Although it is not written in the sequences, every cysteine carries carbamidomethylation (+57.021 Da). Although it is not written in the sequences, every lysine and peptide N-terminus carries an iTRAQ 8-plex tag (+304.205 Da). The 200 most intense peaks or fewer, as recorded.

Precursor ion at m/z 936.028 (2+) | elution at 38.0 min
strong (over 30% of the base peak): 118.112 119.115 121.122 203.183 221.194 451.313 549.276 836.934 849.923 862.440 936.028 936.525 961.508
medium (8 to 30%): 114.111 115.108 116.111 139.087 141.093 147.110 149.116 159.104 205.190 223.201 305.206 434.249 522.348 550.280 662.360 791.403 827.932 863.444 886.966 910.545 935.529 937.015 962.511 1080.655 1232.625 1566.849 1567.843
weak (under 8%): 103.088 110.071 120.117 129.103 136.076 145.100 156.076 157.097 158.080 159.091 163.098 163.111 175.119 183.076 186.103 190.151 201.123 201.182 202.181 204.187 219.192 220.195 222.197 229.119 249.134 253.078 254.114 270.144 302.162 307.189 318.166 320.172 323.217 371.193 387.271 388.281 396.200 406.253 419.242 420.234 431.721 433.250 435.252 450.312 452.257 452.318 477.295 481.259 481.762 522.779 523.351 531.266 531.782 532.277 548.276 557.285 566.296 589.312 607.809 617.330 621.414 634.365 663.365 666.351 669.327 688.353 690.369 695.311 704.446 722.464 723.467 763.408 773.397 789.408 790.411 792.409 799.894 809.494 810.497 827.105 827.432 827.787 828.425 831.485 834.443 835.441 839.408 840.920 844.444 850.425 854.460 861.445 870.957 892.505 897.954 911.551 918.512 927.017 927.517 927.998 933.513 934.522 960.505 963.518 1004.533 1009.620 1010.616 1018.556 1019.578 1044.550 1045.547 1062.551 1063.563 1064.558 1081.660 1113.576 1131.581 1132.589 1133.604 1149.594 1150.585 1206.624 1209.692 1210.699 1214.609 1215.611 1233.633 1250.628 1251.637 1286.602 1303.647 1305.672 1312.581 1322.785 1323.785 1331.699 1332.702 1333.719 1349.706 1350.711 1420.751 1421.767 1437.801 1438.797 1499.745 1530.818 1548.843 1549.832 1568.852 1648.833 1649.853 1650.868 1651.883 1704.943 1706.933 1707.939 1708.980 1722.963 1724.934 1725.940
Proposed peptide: EDIEAVTSTVAK, 0.99
Monoisotopic mass: 1870.0509 Da; Matched intensity: 60%; Organism: Penaeus vannamei; Termini: one end was not made by the enzyme; Order not fixed by the main ion series: none
Fragment annotation: reporter 114.111, reporter 115.108, reporter 116.111, reporter 118.112, reporter 119.115, reporter 120.117, reporter 121.122, internal VT 201.123, a1 406.253, b1 434.249, b1 M+1 435.252, y1 451.313, y1 M+1 452.318, y2 522.348, y2 M+1 523.351, b2-H2O 531.266, b2 549.276, b2 M+1 550.280, y3 621.414, a3 634.365, b3 662.360, b3 M+1 663.365, y4-H2O 704.446, y4 722.464, y4 M+1 723.467, a4 763.408, b4-H2O 773.397, b4 791.403, b4 M+1 792.409, y5 809.494, y5 M+1 810.497, a5 834.443, a5 M+1 835.441, b5-H2O 844.444, b5 862.440, b5 M+1 863.444, y6 910.545, y6 M+1 911.551, prec-H2O 2+ 927.017, prec-H2O 2+ M+1 927.517, a6 933.513, a6 M+1 934.522, prec 2+ 936.028, prec 2+ M+1 936.525, b6 961.508, b6 M+1 962.511, b6 M+2 963.518, y7 1009.620, y7 M+1 1010.616, b7-H2O 1044.550, b7-H2O M+1 1045.547, b7 1062.551, b7 M+1 1063.563, b7 M+2 1064.558, y8 1080.655, y8 M+1 1081.660, b8-H2O 1131.581, b8-H2O M+1 1132.589, b8 1149.594, y9 1209.692, y9 M+1 1210.699, b9-H2O 1232.625, b9-H2O M+1 1233.633, b9 1250.628, b9 M+1 1251.637, y10 1322.785, y10 M+1 1323.785, b10-H2O 1331.699, b10-H2O M+1 1332.702, b10 1349.706, b10 M+1 1350.711, b11 1420.751, y11 1437.801, y11 M+1 1438.797

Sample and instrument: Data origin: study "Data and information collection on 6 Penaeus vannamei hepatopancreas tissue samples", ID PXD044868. This one is from Penaeus vannamei. Hepatopancreas protein extraction, iTRAQ labelling of pooled subgroups (3 per group), LC-MS/MS on a Q Exactive HF. Conditions of this sample: material: hepatopancreas; treatment: white spot syndrome virus infection; time: 12 h post infection. Protein digestion was performed with trypsin. Instrument used: Q Exactive HF.